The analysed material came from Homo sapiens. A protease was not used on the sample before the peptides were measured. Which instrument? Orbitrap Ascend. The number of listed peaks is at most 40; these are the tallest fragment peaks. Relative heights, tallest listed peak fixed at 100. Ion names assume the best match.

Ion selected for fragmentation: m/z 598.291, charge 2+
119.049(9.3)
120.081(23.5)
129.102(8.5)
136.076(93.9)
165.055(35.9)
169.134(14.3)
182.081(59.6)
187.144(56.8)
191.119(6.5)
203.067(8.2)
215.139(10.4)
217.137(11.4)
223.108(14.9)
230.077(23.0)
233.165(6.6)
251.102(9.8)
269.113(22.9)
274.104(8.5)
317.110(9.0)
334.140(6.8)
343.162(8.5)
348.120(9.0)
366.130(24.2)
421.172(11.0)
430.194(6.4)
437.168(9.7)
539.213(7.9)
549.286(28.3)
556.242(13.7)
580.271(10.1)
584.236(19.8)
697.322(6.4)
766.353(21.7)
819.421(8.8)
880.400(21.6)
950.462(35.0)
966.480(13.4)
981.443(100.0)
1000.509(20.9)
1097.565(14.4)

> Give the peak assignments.
580.271 (y4); 766.353 (y5 +W); 880.400 (y6 +N); 981.443 (y7 +T); 215.139 (b2 +TI); 187.144 (a2); 120.081 (Imm-F)

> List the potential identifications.
TITNWEREF
Match probability: 99%
Competing matches: none
Further peaks fit a co-eluting peptide: YSDAFLNDSY/2 at m/z 597.75, with 182.081 (y1); 251.102 (b2); 269.113 (y2); 366.130 (b3); 437.168 (b4); 584.236 (b5); 697.322 (b6)